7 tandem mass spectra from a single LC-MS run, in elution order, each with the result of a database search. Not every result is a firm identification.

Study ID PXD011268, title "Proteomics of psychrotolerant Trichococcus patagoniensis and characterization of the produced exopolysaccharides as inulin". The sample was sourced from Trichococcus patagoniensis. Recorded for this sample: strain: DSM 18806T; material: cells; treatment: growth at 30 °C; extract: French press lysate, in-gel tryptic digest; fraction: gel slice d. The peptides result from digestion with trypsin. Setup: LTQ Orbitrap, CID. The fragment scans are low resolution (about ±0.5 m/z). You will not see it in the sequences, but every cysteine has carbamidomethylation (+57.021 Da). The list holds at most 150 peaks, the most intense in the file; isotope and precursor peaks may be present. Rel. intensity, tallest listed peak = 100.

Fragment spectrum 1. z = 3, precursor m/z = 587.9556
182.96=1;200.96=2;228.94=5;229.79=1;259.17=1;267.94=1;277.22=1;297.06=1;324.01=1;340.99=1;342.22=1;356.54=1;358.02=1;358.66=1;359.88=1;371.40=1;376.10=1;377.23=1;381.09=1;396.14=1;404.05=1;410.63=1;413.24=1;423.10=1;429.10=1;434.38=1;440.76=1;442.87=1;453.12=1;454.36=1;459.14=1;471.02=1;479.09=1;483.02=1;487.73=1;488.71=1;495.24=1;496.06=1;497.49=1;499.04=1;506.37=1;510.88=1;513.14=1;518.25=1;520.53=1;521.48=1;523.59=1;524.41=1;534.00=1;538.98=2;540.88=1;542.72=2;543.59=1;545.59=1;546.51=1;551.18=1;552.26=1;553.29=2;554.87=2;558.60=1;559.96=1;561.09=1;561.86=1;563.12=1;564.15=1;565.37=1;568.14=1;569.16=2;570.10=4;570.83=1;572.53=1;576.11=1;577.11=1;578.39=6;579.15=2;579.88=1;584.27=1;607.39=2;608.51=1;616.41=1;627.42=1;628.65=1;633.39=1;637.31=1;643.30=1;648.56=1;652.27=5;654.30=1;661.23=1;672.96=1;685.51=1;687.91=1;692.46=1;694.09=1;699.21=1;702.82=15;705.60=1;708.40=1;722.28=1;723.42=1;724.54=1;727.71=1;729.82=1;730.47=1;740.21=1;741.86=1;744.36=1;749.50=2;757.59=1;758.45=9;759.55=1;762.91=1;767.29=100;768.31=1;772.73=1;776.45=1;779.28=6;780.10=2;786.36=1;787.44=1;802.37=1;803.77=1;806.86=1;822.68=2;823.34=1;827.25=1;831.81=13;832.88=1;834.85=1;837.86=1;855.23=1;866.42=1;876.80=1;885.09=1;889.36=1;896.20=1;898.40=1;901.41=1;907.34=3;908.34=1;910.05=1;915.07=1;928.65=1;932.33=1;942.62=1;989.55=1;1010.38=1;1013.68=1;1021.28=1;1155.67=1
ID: none found

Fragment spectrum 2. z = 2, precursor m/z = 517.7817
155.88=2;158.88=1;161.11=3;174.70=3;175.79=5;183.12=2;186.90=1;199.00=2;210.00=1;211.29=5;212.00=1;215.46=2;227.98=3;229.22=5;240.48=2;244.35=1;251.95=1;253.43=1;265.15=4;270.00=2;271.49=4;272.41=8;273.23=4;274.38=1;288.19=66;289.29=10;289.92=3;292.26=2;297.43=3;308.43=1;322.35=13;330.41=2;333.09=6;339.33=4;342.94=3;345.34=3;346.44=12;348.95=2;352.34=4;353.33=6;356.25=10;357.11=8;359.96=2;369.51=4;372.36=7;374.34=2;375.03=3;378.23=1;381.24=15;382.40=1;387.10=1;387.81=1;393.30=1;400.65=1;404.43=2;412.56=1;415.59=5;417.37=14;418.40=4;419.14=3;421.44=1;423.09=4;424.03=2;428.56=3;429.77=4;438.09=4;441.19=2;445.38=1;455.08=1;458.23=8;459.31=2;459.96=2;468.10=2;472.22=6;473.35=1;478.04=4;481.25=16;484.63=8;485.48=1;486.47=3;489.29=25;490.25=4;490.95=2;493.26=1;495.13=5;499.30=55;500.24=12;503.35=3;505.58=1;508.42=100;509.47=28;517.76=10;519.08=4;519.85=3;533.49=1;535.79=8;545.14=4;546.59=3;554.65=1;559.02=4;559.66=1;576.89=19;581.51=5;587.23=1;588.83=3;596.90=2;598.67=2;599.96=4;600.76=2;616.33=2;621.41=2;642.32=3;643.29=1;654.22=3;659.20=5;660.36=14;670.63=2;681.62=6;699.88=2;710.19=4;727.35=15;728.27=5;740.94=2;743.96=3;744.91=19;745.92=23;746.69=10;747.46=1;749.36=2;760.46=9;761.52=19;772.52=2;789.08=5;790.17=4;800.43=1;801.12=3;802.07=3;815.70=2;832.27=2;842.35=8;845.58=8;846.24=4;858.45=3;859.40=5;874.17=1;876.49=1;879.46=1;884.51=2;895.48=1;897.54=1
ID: no confident match

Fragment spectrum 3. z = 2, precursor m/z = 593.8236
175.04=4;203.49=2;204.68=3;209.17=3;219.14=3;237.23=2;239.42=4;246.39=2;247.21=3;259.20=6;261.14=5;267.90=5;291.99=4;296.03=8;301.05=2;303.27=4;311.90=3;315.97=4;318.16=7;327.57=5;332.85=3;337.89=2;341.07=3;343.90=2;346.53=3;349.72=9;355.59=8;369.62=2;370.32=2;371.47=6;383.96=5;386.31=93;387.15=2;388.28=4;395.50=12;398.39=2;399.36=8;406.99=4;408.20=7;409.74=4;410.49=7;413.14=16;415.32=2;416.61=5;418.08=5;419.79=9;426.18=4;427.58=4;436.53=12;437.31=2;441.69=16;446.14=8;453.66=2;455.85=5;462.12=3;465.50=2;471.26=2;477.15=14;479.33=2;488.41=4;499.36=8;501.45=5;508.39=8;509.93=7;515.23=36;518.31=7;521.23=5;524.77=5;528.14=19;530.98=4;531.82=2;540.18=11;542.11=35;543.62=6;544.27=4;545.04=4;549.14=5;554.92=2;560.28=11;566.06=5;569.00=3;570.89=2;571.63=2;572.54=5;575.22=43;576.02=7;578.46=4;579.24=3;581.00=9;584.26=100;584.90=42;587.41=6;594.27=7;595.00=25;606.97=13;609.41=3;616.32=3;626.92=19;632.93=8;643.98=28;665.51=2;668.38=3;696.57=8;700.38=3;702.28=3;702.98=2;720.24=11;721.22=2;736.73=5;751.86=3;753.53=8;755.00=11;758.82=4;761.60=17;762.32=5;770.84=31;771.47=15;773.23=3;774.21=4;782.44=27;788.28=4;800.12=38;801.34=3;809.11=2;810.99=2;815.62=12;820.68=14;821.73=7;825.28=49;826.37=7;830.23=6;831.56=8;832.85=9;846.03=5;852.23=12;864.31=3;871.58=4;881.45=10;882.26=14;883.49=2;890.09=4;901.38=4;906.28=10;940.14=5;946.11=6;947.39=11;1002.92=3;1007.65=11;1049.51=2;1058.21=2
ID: not identified

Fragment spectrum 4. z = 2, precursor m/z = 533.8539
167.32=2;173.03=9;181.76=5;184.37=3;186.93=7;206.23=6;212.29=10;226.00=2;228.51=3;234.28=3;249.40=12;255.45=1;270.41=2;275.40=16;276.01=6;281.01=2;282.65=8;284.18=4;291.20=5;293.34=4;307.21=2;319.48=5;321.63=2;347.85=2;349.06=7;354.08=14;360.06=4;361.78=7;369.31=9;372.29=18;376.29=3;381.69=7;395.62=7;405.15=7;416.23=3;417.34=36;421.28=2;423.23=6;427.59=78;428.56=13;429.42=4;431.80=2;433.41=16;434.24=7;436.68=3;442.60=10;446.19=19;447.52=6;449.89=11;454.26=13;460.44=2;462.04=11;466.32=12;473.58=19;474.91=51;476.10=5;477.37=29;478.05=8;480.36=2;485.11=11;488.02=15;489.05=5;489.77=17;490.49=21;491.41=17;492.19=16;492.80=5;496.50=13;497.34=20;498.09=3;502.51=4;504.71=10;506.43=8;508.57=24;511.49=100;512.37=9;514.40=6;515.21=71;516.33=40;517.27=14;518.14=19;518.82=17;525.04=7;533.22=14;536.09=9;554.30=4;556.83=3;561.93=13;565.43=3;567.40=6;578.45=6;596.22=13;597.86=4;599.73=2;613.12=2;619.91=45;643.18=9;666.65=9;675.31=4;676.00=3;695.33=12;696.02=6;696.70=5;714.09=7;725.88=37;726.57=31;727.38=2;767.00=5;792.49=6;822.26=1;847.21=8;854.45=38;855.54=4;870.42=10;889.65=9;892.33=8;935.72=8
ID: LVKLQIPAGK
Match confidence: 80%
Peak identities: 854.45 (y8) | 726.57 (y7) | 477.37 (y9 2+) | 372.29 (y4) | 275.40 (y3) | 454.26 (b4) | 792.49 (b7) | 855.54 (y8 iso1) | 565.43 (b5-NH3) | 727.38 (y7 iso1)

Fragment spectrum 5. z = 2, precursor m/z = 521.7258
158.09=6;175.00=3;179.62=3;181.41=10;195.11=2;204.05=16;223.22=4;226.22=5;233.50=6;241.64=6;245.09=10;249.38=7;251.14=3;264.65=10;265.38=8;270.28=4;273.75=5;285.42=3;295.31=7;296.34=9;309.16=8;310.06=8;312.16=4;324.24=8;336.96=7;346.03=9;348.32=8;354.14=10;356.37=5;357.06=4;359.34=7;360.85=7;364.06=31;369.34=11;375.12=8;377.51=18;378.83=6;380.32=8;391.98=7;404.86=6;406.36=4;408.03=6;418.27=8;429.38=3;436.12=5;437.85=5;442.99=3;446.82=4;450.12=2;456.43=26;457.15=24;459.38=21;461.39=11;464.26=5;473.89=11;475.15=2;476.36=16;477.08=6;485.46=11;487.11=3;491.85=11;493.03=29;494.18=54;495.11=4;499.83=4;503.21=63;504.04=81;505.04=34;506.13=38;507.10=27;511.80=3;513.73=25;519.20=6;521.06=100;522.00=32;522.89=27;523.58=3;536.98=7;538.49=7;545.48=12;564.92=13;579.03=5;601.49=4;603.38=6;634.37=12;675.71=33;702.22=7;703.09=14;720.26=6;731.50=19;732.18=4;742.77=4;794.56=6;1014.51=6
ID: no reliable match

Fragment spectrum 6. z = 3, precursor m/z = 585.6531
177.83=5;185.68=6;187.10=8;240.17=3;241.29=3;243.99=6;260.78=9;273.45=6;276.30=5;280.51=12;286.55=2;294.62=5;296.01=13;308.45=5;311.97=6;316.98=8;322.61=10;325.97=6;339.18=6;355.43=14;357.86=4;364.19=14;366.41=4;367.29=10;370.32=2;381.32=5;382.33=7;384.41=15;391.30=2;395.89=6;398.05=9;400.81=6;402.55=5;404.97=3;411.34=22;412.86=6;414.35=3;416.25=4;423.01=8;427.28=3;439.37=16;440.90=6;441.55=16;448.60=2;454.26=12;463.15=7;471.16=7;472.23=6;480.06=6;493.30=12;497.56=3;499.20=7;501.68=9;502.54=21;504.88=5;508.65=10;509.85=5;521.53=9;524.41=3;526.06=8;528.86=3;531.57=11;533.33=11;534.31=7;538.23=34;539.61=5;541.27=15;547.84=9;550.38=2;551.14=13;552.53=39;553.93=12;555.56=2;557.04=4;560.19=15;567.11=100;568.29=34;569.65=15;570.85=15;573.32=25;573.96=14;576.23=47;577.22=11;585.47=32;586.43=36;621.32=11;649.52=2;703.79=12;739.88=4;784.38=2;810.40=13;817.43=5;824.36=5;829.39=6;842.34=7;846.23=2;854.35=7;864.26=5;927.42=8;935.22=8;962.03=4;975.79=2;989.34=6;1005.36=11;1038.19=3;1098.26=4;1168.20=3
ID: none found

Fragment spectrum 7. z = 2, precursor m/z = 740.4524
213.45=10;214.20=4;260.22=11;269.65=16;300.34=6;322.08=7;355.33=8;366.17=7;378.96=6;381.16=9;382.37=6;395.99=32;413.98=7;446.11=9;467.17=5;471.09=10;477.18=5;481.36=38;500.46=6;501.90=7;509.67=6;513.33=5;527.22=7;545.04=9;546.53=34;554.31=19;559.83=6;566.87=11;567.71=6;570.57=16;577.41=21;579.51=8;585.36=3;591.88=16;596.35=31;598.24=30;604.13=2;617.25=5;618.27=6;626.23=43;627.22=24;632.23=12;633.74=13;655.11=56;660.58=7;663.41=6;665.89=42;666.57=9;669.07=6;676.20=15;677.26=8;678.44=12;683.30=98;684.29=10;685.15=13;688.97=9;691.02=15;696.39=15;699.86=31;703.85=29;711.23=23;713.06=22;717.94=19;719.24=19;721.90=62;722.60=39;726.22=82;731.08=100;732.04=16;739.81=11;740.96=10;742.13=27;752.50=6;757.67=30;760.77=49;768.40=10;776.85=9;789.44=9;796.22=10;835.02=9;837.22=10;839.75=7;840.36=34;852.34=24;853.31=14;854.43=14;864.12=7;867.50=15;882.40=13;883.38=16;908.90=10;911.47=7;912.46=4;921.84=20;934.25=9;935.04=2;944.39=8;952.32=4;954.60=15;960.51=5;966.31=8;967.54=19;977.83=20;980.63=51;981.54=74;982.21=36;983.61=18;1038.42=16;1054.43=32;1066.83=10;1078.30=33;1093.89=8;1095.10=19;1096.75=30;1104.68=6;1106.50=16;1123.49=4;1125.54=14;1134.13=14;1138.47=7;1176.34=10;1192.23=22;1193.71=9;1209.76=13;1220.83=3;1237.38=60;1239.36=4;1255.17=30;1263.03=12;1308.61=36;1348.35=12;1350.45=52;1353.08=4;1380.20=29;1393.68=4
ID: LRLEPIQPFPLR via the M+1 peak
Match confidence: 25%
Peak identities: 731.08 (precursor-H2O 2+) | 683.30 (y11 2+) | 722.60 (b6) | 596.35 (b10 2+ or y10-H2O 2+) | 1096.75 (y9) | 967.54 (y8) | 1209.76 (y10) | 355.33 (a3) | 366.17 (b3-NH3)